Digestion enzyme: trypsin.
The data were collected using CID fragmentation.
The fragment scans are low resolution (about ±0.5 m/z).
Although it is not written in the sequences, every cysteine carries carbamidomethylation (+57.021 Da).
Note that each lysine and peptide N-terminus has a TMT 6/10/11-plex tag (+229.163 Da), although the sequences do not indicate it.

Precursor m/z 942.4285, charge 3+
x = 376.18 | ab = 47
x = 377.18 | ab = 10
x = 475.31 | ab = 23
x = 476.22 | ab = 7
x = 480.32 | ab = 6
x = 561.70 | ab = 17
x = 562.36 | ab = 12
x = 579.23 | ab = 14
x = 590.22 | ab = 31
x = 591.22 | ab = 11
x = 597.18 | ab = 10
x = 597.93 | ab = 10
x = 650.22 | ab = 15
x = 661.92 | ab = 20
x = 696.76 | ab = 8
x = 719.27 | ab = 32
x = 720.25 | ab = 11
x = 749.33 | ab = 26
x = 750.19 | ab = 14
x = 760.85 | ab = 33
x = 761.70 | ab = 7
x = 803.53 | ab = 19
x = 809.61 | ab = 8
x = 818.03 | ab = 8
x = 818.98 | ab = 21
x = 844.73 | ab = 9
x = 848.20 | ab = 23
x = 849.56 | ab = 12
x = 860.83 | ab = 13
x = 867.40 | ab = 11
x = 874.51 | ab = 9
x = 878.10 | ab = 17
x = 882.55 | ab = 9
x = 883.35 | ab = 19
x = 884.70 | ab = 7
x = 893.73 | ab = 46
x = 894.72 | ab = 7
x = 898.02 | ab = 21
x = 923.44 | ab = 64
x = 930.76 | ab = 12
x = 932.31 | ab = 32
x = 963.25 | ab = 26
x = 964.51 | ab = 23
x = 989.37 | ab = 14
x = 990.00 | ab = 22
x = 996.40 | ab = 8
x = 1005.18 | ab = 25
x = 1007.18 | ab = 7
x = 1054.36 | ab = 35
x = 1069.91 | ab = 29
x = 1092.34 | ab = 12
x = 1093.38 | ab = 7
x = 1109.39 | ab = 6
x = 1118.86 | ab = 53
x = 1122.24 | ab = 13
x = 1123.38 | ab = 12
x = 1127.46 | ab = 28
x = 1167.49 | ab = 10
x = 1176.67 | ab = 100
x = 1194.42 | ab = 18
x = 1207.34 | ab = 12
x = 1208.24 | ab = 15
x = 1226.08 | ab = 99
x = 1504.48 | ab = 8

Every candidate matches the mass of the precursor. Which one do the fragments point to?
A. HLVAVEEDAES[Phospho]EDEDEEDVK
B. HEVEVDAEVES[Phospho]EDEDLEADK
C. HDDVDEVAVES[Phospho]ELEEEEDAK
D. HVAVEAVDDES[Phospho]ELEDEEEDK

Selected: A, HLVAVEEDAES[Phospho]EDEDEEDVK. b and y ions with a match: 24 for A, 4 for B, 8 for C and 6 for D.

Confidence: 99%
What each peak is: 376.18 y1; 377.18 y1 isotope; 475.31 y2; 476.22 y2 isotope; 480.32 b2; 561.70 b8++; 579.23 b3; 590.22 y3; 591.22 y3 isotope; 597.18 b9++; 650.22 b4; 661.92 b10++; 696.76 b11-H3PO4++; 719.27 y4; 720.25 y4 isotope; 749.33 b5; 750.19 b5 isotope; 760.85 b12-H3PO4++; 809.61 b12++; 818.03 b13-H3PO4++; 848.20 y5; 860.83 y13-H3PO4++; 867.40 b13++; 932.31 b14++; 963.25 y6; 989.37 b15++ or b7-H2O; 1054.36 b16++; 1092.34 y7; 1093.38 y7 isotope; 1109.39 b17-H2O++; 1118.86 b17++; 1176.67 b19-H3PO4++; 1207.34 y8